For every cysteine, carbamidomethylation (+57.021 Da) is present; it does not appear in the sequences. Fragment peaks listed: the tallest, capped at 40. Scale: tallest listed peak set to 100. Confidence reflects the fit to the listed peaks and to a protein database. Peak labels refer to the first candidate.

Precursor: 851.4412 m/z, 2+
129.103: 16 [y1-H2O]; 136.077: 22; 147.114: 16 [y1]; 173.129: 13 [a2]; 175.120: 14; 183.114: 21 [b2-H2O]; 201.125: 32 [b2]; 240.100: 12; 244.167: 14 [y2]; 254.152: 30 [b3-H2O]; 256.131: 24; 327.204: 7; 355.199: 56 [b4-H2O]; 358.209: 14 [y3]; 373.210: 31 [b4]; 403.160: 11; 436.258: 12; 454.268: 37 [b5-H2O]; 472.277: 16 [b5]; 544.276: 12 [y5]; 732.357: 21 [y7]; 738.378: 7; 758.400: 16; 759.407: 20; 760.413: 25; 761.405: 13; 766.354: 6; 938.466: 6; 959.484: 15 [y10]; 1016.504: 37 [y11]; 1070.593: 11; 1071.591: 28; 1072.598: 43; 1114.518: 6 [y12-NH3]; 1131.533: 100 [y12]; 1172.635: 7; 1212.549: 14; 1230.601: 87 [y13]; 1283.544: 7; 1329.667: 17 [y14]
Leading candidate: VTATVVN(+0.98)GGGLSTGENPK
Confidence: confident, 99%
Modifications: deamidation on N7
Molecular formula: C71H120N20O28
Calculated monoisotopic mass: 1700.8581 Da
Precursor neutral mass: 1700.868 Da

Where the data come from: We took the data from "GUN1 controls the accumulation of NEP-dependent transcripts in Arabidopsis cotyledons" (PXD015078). organism=Arabidopsis thaliana. Sample details: strain: Col-0; genotype: wild type; material: seedlings (cotyledons); treatment: lincomycin; time: 6 days after sowing; extract: soluble protein fraction. Enzyme used for proteolysis: trypsin. The experiment used Q Exactive as its mass spectrometer.